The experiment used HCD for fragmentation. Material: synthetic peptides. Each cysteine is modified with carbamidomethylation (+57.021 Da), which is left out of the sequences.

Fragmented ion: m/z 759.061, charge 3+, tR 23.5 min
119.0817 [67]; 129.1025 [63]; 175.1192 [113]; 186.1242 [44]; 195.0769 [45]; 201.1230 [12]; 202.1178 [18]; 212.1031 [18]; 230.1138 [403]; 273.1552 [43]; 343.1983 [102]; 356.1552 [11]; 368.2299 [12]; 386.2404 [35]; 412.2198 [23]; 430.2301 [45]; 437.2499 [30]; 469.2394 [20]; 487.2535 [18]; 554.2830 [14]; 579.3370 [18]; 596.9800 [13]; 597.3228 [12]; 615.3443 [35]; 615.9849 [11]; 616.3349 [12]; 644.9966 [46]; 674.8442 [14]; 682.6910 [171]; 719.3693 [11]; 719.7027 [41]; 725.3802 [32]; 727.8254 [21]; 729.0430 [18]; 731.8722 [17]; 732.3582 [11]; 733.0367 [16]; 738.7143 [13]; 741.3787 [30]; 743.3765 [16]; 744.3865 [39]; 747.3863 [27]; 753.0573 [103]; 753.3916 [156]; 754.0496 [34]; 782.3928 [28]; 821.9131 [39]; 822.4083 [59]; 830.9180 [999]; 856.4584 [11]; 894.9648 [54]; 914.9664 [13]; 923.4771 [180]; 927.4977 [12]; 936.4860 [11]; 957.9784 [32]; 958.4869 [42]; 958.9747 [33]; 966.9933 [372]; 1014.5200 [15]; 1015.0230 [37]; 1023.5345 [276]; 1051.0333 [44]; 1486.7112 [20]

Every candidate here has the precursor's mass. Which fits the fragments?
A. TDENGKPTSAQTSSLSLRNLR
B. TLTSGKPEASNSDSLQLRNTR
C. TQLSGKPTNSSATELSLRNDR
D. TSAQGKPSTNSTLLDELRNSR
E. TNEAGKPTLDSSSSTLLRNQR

C, TQLSGKPTNSSATELSLRNDR.

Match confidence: 0.99
Annotation: y(1) at 175.12; y(7)++ at 437.25; y(12)++ at 674.84; y(13)++ at 731.87; y(14)++ at 782.39; y(15)++ at 830.92; y(16)++ at 894.96; y(17)++ at 923.48; y(18)++ at 966.99; y(18)+++ at 645.00; y(19)++ at 1023.53; y(19)+++ at 682.69; y(20)+++ at 725.38; b(2) at 230.11; b(3) at 343.20; b(4) at 430.23; b(5) at 487.25; b(6) at 615.34; b(9) at 927.50; b(10) at 1014.52; b(20)++ at 1051.03; y(6)-NH3 at 743.38; y(7)-NH3 at 856.46; y(15)-H2O++ at 821.91; y(15)-NH3++ at 822.41; y(17)-NH3++ at 914.97; y(18)-H2O++ at 957.98; y(18)-NH3++ at 958.49; y(19)-NH3++ at 1015.02; b(2)-H2O at 212.10; b(4)-H2O at 412.22; b(5)-H2O at 469.24; a(2) at 202.12; precursor-H2O+++ at 753.06; precursor-NH3+++ at 753.39; int. GK at 186.12; int. LS at 201.12; int. SGK at 273.16; int. LSGK at 386.24